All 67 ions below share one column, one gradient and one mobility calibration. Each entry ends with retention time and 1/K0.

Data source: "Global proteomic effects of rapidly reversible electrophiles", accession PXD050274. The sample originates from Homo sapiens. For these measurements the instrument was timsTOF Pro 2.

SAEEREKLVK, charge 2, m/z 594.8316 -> 1/K0 0.871, RT 13.5 min
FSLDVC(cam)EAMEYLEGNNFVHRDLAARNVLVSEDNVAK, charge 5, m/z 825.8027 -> 1/K0 0.984, RT 46.2 min
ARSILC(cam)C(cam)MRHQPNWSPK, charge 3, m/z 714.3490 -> 1/K0 0.916, RT 24.5 min
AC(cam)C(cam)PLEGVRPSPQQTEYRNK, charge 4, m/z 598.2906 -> 1/K0 0.886, RT 23.0 min
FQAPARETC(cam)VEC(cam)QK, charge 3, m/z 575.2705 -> 1/K0 0.815, RT 20.1 min
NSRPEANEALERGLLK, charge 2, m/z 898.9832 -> 1/K0 1.086, RT 25.1 min
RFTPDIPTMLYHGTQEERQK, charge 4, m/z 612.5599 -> 1/K0 0.862, RT 30.9 min
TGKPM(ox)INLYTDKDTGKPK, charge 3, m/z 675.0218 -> 1/K0 0.929, RT 20.1 min
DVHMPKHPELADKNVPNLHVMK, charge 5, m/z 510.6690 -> 1/K0 0.816, RT 26.6 min
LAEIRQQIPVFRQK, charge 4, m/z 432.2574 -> 1/K0 0.729, RT 28.2 min
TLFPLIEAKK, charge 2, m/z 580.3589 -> 1/K0 0.903, RT 33.9 min
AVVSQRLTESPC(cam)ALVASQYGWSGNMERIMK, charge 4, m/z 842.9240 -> 1/K0 1.044, RT 38.6 min
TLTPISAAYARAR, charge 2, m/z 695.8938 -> 1/K0 1.033, RT 27.2 min
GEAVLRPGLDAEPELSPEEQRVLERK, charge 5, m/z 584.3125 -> 1/K0 0.844, RT 31.2 min
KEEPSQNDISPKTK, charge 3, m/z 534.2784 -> 1/K0 0.710, RT 14.4 min
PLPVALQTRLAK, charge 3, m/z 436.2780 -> 1/K0 0.744, RT 29.9 min
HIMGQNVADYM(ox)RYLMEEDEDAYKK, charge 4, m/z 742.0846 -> 1/K0 0.931, RT 36.7 min
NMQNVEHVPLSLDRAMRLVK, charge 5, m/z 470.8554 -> 1/K0 0.766, RT 34.3 min
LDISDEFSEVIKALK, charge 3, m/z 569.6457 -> 1/K0 0.822, RT 49.8 min
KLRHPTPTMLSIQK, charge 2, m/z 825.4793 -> 1/K0 1.080, RT 22.0 min
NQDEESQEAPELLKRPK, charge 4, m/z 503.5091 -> 1/K0 0.776, RT 22.6 min
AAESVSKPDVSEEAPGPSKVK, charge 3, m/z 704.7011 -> 1/K0 0.950, RT 20.2 min
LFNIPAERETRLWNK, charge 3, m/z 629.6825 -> 1/K0 0.868, RT 32.4 min
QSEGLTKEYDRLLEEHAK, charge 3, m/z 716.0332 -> 1/K0 0.938, RT 27.9 min
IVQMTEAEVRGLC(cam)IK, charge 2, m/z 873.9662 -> 1/K0 1.127, RT 31.7 min
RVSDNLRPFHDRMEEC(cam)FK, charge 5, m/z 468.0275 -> 1/K0 0.788, RT 26.6 min
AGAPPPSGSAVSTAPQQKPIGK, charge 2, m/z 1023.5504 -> 1/K0 1.162, RT 20.0 min
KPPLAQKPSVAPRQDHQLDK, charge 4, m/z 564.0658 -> 1/K0 0.857, RT 17.1 min
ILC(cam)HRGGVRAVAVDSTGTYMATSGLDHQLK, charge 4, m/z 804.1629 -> 1/K0 1.020, RT 27.6 min
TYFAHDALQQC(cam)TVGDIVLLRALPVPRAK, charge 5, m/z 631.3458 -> 1/K0 0.893, RT 41.4 min
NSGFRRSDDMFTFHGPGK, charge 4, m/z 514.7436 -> 1/K0 0.793, RT 26.4 min
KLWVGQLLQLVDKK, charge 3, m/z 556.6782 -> 1/K0 0.810, RT 41.9 min
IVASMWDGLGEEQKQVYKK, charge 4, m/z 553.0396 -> 1/K0 0.813, RT 31.1 min
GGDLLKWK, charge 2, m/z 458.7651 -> 1/K0 0.796, RT 27.6 min
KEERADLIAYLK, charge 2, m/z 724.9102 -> 1/K0 0.986, RT 29.6 min
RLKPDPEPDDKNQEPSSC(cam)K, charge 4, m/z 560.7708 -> 1/K0 0.826, RT 14.7 min
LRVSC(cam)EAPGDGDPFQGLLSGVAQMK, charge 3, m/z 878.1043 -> 1/K0 0.955, RT 43.7 min
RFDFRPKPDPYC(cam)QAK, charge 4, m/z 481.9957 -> 1/K0 0.826, RT 23.5 min
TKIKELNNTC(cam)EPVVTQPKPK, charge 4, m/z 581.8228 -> 1/K0 0.876, RT 20.6 min
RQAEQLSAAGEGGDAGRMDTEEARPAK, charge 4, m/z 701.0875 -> 1/K0 0.924, RT 19.5 min
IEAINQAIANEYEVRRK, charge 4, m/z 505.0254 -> 1/K0 0.761, RT 28.5 min
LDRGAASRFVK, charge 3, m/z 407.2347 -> 1/K0 0.739, RT 19.7 min
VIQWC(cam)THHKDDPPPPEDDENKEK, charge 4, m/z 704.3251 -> 1/K0 0.908, RT 19.1 min
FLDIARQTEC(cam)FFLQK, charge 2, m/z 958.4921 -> 1/K0 1.180, RT 43.1 min
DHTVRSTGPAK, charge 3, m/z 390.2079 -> 1/K0 0.714, RT 10.8 min
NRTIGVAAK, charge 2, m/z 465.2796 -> 1/K0 0.784, RT 14.7 min
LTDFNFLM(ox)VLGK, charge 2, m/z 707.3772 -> 1/K0 0.972, RT 47.5 min
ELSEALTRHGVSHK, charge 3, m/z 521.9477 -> 1/K0 0.786, RT 18.2 min
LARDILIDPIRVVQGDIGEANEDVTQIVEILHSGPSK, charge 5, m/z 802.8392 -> 1/K0 0.991, RT 55.0 min
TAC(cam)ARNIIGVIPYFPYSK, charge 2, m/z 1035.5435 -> 1/K0 1.214, RT 40.7 min
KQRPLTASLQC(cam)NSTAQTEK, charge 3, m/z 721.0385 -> 1/K0 0.873, RT 19.1 min
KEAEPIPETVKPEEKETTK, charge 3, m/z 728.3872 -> 1/K0 0.948, RT 19.1 min
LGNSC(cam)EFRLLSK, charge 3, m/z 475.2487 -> 1/K0 0.759, RT 29.5 min
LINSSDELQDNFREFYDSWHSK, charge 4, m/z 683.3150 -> 1/K0 0.862, RT 41.2 min
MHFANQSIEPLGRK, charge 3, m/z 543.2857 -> 1/K0 0.834, RT 25.1 min
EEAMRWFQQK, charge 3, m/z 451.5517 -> 1/K0 0.729, RT 28.8 min
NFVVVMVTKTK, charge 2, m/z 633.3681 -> 1/K0 0.967, RT 30.6 min
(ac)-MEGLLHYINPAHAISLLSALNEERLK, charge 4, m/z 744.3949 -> 1/K0 0.972, RT 55.5 min
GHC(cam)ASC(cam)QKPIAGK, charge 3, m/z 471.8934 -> 1/K0 0.763, RT 11.3 min
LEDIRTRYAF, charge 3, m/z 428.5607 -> 1/K0 0.730, RT 29.6 min
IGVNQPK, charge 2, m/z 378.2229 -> 1/K0 0.716, RT 16.6 min
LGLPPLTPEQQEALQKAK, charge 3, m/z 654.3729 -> 1/K0 0.878, RT 33.1 min
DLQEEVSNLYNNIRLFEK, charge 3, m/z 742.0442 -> 1/K0 0.880, RT 49.8 min
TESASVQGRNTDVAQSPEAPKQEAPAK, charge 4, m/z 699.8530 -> 1/K0 0.917, RT 18.7 min
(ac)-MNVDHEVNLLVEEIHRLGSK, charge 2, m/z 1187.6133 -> 1/K0 1.266, RT 49.0 min
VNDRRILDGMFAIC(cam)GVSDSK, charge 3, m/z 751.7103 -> 1/K0 0.912, RT 36.2 min
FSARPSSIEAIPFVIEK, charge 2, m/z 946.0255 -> 1/K0 1.140, RT 38.8 min